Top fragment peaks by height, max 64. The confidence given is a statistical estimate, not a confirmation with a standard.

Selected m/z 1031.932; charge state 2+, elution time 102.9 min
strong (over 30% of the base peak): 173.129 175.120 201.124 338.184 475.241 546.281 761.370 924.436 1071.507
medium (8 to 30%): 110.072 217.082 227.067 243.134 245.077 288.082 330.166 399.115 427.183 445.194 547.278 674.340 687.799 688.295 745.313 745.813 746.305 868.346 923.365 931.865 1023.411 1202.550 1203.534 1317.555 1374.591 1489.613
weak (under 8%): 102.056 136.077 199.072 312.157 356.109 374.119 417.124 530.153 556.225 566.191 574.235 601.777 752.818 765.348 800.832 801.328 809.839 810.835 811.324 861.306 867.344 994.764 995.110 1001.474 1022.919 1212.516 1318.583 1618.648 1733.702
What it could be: {"SLEDEN(deam)GDMFYSQAHYR": "secure"}
Mods: deamidation on N6 | Intensity explained: 88% | Protein: Bile acid-CoA:amino acid N-acyltransferase (BAAT, Q14032) | Position in protein: 35-51 | Taxon: Homo sapiens | Precursor neutral mass: 2061.849 Da | Order not shown by the fragments: S1-L2
Annotated peaks: immonium E = 102.056; immonium H = 110.072; immonium Y = 136.077; a2+ = 173.129; y1+ = 175.120; b2+ = 201.124; ED-CO internal = 217.082; ED-H2O internal = 227.067; LE internal = 243.134; ED internal = 245.077; N(deam)GD internal = 288.082; b3-H2O+ = 312.157; b3+ = 330.166; y2+ = 338.184; EDE-H2O internal = 356.109; EDE internal = 374.119; DEN(deam)G internal = 417.124; b4-H2O+ = 427.183; b4+ = 445.194; y3+ = 475.241; y4+ = 546.281; b5-H2O+ = 556.225; b5+ = 574.235; y9++ = 601.777; y5+ = 674.340; y11++ = 687.799; y11++ M+1 = 688.295; y12++ = 745.313; y12++ M+1 = 745.813; y6+ = 761.370; y13-H2O++ = 800.832; y13-NH3++ = 801.328; y13++ = 809.839; b8+ = 861.306; y14++ = 867.344; y15-NH3++ = 923.365; y7+ = 924.436; y15++ = 931.865; prec-H2O++ = 1022.919; prec-NH3++ = 1023.411; y8+ = 1071.507; y9+ = 1202.550; y10+ = 1317.555; y11+ = 1374.591; y12+ = 1489.613; y13+ = 1618.648; y14+ = 1733.702

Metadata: The sample was sourced from Homo sapiens. Sample conditions: method: Q Exactive, LC-MS/MS. Fragmentation was carried out by HCD.